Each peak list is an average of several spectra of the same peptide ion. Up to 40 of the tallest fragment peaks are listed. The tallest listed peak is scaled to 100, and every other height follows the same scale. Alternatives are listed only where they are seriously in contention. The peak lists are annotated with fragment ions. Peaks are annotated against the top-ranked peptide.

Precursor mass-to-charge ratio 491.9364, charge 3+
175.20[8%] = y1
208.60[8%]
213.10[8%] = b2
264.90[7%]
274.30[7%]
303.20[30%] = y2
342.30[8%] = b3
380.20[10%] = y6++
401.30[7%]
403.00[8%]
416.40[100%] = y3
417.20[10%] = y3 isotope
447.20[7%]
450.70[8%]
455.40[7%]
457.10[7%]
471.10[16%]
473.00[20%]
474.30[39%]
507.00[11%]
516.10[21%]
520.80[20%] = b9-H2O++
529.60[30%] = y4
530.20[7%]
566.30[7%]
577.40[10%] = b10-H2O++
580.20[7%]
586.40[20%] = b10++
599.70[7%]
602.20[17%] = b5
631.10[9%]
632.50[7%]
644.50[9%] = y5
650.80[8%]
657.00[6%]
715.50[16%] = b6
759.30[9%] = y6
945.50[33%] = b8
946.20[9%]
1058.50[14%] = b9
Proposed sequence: VLEPYLDDILQR
Probability: 99%
Mods: none; Formula: C67H108N16O21; Bond coverage: 9 of 11; Residues the ladder does not order: V1-L2, P4-Y5

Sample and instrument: This sample is of Schizosaccharomyces pombe origin. The fragments were produced by CID. Fragment m/z values are accurate only to about 0.5.